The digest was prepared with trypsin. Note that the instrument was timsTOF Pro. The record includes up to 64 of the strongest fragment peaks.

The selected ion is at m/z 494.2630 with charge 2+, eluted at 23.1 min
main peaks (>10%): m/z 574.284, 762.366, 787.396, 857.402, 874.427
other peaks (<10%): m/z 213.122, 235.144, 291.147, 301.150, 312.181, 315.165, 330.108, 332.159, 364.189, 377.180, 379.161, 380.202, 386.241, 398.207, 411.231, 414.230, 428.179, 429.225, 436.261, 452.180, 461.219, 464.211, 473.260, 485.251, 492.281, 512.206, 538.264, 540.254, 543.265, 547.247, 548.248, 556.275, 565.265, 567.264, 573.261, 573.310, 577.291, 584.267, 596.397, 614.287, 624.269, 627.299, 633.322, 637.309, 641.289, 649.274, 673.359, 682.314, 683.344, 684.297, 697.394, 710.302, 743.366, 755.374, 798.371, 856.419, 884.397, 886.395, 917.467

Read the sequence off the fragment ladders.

Precursor at m/z 494.2630 and 2+, hence neutral mass 986.511 Da.

y series, read from the C-terminus, starting from water plus a proton (19.018):
y? 411.231: +392.213 = an open gap
y? 574.284: +163.053 = Y
y? 673.359: +99.075 = V
y? 787.396: +114.037 = N
y? 874.427: +87.031 = S
From the final y ion to the whole peptide (MH+): 113.09 = L/I

b series read N-terminus first; origin at a proton (1.007):
b? 315.165: +314.158 = a gap consistent with K + W, or Q + W
b? 414.230: +99.065 = V
b? 577.291: +163.061 = Y
Final b -> MH+ less water: 392.22 = an open gap

So far the sequence reads LSNVY[392.213 Da], with masses in place of the unread parts. Mass does not tell L from I, so L stands for either.

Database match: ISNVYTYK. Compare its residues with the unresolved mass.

392.213: TYK, 392.206 by calculation
Total: 986.507 Da calculated, 986.511 Da from the precursor.

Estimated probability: 99%
What each peak is: 301.150 int. SNV, 315.165 b3, 377.180 int. NVY, 386.241 a4, 411.231 y3, 414.230 b4, 428.179 int. YTY, 464.211 int. SNVY, 485.251 prec-H2O^2+, 556.275 y4-H2O, 574.284 y4, 577.291 b5, 673.359 y5, 787.396 y6, 856.419 y7-H2O, 857.402 y7-NH3, 874.427 y7